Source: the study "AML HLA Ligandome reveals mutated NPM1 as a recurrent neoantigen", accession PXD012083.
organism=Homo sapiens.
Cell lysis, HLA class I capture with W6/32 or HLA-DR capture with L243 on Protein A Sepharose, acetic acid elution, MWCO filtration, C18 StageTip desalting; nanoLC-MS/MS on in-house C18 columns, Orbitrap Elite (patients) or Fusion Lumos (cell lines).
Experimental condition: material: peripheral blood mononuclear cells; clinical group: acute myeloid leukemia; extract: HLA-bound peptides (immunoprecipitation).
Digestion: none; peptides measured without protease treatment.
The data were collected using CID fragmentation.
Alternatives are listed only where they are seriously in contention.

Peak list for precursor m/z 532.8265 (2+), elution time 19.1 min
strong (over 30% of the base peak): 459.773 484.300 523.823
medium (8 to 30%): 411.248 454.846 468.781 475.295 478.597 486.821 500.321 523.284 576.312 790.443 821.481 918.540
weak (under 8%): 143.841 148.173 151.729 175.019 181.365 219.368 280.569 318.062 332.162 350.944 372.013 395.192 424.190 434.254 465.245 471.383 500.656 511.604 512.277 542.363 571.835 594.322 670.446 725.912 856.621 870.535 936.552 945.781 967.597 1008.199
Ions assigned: 459.77 = b9++ | 484.30 = y9++ | 523.82 = parent-H2O++ | 790.44 = b8 | 918.54 = b9 | 475.30 = y9-H2O++ | 523.28 = b5 | 576.31 = b6-H2O | 594.32 = b6 | 870.54 = y8 | 967.60 = y9 | 542.36 = y5 | 395.19 = b4
Proposed peptide: PPAEKAPVKK
Estimated confidence: confident
Molecular formula: C49H85N13O13; Calculated monoisotopic mass: 1063.6390 Da; Matched intensity: 60%; Backbone bonds with an ion: 7 of 9; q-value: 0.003; Organism: Homo sapiens; Observed mass: 1063.638 Da; Stretches of unproven order: A3-E4, P7-V8